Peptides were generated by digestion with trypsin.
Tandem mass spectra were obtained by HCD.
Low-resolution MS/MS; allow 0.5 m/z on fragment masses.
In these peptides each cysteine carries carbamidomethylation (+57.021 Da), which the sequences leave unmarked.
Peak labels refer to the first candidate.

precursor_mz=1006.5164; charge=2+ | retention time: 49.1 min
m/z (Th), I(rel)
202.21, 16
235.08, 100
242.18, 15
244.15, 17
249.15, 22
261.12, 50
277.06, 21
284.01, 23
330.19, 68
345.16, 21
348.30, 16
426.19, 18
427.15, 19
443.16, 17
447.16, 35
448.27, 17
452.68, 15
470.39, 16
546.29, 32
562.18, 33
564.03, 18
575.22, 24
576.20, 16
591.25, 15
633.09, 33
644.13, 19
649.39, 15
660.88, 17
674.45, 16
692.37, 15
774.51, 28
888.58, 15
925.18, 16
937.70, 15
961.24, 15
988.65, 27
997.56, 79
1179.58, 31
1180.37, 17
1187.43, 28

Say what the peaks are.
261.12,y(2)
447.16,y(3)
562.18,y(4)
633.09,y(5)
660.88,y(11)^2+
235.08,b(2)
692.37,b(6)
244.15,y(2)-NH3
330.19,b(3)-H2O
546.29,b(5)-H2O
997.56,p-H2O^2+

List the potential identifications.
* HPLTDKGIEQFLADWNK (0.99)

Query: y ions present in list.
y2, y3, y4, y5 and y11.

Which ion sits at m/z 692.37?
For m/z 692.37, the assignment is b(6): the first 6 residues (HPLTDK), charge 1+.